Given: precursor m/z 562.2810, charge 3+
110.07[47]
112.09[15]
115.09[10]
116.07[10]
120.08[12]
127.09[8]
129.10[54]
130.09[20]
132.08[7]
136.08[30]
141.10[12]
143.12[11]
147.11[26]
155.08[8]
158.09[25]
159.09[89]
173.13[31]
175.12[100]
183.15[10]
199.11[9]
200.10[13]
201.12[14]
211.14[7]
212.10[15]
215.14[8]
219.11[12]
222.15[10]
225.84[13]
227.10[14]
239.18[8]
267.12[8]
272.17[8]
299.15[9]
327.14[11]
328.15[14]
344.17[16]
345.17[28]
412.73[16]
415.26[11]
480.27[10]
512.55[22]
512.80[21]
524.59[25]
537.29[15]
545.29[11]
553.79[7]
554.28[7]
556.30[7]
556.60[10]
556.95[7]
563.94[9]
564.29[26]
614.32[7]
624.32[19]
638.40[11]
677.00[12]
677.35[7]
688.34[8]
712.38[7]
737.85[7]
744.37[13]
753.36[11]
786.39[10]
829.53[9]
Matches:
- LPEYTVTQESGPAHR	0.99
Monoisotopic mass: 1683.8216 Da
Precursor mass error: -0.3 ppm
Species: Homo sapiens
Stretches of unproven order: E3-Q8, P12-H14
Fragment annotation:
ion	m/z
y1	175.12
y4	480.27
y5	537.29
y6	624.32
y7	753.36
y13²⁺	737.85
y14²⁺	786.39
y14³⁺	524.59
b2	211.14
y1-NH3	158.09
a2	183.15
parent-NH3³⁺	556.60
immonium H	110.07
immonium R-NH3	112.09
immonium Y	136.08

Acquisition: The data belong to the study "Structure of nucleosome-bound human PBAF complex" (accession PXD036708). In terms of species, the sample is from Homo sapiens. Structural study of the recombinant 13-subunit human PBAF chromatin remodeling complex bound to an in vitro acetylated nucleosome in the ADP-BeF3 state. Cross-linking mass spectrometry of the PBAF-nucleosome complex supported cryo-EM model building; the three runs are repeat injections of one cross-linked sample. Conditions of this sample: strain: Expi293F; material: purified recombinant PBAF complex bound to acetylated nucleosome; treatment: DSS cross-linking with ADP-BeF3. Proteolysis: trypsin. The instrument in this experiment was Q Exactive; ions were fragmented by HCD.